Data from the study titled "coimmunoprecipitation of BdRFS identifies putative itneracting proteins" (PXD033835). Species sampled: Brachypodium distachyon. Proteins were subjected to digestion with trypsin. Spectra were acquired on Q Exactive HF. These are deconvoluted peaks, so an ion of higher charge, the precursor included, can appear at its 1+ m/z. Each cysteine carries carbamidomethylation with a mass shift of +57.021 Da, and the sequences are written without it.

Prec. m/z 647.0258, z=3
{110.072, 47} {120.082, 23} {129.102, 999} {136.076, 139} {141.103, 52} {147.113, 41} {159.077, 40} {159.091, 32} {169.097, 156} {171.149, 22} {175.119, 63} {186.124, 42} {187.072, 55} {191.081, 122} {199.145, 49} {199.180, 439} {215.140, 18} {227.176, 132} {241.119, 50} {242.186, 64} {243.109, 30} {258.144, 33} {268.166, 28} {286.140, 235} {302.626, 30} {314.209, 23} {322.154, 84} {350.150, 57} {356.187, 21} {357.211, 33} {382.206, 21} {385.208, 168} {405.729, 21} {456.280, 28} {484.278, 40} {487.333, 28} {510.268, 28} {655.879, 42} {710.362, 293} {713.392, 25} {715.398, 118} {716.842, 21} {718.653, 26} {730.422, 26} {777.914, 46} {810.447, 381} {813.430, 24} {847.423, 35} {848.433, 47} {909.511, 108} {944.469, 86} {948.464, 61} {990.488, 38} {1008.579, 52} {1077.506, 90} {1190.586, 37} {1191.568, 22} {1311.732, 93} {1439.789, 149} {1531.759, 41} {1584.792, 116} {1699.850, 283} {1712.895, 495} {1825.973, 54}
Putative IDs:
  ILSADEPVLRDNEALRK [99%]
Chemical formula: C83H143N25O28
Calculated mass: 1938.0534 Da
Mass error: +1.1 ppm
Intensity explained: 41%
Bond coverage: 9 of 16
Protein's organism: Brachypodium distachyon
Neutral mass: 1938.056 Da
Explained peaks:
129.102,y(1)-H2O
147.113,y(1)
199.180,a(2)
227.176,b(2)
314.209,b(3)
487.333,y(4)
655.879,y(11) 2+
713.392,y(6)-NH3
730.422,y(6)
777.914,y(13) 2+
813.430,y(14) 2+
848.433,y(15)-NH3 2+
1439.789,y(12)
1712.895,y(15)
1825.973,y(16)